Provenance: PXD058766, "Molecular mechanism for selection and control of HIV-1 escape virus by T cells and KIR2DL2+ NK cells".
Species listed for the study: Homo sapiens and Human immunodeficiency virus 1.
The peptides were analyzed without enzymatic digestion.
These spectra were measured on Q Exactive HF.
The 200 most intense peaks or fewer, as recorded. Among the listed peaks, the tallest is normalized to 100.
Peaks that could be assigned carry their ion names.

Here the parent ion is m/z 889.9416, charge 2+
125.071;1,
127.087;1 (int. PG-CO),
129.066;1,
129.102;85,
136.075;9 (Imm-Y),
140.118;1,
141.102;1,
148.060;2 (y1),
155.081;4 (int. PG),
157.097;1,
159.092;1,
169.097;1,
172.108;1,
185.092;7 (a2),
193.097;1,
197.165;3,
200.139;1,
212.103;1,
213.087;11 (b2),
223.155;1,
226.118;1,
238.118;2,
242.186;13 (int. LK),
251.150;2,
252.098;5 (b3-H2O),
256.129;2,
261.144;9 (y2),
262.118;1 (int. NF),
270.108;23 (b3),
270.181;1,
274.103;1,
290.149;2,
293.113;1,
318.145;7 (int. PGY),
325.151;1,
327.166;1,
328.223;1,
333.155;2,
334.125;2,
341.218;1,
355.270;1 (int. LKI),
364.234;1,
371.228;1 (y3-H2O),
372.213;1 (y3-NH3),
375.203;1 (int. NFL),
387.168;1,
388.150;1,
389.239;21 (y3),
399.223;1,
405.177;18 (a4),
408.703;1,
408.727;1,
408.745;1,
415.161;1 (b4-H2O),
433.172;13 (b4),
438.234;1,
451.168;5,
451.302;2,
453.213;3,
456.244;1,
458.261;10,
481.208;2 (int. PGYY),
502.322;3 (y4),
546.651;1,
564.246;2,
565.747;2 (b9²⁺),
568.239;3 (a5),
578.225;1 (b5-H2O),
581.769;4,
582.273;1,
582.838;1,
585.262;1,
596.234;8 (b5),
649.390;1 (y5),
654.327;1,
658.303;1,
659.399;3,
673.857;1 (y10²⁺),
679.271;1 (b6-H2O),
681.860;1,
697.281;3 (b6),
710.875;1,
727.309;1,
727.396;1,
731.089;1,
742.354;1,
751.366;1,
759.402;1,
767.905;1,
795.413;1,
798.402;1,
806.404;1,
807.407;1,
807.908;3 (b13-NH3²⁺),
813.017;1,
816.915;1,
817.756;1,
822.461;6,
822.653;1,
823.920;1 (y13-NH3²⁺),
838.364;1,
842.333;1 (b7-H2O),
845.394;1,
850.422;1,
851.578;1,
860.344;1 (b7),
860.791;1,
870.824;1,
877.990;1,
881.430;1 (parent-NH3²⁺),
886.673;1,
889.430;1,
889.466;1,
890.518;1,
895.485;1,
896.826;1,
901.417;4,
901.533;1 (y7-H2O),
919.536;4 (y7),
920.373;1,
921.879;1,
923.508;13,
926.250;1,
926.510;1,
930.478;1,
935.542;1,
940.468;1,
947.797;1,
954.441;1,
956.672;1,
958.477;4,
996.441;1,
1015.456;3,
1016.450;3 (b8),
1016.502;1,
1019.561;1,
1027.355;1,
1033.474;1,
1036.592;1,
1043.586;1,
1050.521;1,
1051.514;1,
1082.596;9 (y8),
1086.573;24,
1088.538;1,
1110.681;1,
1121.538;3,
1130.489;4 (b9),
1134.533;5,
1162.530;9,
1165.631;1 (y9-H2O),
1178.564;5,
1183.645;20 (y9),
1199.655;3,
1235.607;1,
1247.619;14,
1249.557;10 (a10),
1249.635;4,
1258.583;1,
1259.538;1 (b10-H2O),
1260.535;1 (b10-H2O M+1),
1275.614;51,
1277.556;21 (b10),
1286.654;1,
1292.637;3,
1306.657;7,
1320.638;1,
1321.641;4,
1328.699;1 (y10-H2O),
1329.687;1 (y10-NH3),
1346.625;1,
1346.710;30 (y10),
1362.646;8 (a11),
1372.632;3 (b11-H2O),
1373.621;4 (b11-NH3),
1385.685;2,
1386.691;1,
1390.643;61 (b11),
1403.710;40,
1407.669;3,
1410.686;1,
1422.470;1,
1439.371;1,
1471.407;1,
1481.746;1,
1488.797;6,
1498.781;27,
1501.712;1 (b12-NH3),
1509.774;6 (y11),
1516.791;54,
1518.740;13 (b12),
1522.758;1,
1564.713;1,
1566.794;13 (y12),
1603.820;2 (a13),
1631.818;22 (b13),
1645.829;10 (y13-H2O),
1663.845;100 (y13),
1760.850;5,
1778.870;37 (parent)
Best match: DPGYYTYRNFLKIE (high)
Mods: none
Molecular formula: C84H119N19O24
Share of listed intensity explained: 53%
Bond coverage: 13 of 13
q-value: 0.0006
Protein: Receptor for retinol uptake STRA6 (STRA6, Q9BX79)
Observed mass: 1777.869 Da